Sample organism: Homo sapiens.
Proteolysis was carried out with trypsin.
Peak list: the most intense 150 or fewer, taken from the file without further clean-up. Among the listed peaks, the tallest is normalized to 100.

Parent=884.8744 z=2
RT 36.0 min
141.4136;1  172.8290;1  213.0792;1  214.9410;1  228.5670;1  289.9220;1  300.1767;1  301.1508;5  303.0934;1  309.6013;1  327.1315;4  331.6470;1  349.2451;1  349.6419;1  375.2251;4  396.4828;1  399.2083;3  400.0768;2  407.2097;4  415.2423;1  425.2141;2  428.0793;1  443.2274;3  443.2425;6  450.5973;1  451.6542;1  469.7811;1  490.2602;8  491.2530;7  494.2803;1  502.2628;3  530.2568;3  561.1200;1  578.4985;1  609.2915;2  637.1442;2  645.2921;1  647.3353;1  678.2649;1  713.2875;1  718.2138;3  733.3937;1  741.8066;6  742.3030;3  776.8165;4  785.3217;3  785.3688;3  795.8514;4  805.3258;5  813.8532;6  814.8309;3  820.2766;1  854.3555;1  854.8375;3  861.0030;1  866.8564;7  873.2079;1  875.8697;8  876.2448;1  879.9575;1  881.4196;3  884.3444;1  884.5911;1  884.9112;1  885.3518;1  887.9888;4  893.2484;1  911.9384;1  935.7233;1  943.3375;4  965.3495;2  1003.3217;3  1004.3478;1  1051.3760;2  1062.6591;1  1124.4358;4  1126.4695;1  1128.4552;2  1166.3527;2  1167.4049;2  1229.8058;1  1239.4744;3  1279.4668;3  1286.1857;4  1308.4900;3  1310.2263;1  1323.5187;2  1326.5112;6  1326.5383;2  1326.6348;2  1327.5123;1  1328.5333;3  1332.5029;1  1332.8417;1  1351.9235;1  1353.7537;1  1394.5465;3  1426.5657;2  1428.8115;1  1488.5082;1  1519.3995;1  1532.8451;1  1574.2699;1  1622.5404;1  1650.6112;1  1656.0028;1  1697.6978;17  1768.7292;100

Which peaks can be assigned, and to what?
{"375.2251": "y3 +LDK", "490.2602": "y4 +D", "881.4196": "y7 +DYL", "1124.4358": "y8 +Y(+79.97)", "1239.4744": "y9 +D", "1326.5112": "y10 +S", "713.2875": "y11²⁺ +V", "741.8066": "y12²⁺ +G", "785.3217": "y13²⁺ +S", "1697.6978": "y15 +AG", "443.2274": "b6", "530.2568": "b7 +S", "645.2921": "b8 +D", "1003.3217": "b10 +Y(+79.97)D", "1279.4668": "b12 +YL", "1308.4900": "y10-H2O", "776.8165": "y13-NH3²⁺", "805.3258": "y14-NH3²⁺", "425.2141": "b6-H2O", "502.2628": "a7", "875.8697": "parent-H2O²⁺", "1768.7292": "parent", "301.1508": "int. GSGV", "561.1200": "int. SDY(+79.97)D", "742.3030": "y12²⁺ iso1", "1327.5123": "y10 iso1"}

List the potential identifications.
AAGSGVSDY(+79.97)DYLDLDK, 95%

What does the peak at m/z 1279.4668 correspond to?
The peak at m/z 1279.4668 belongs to b12, i.e. the first 12 residues (AAGSGVSDYDYL), charge 1+.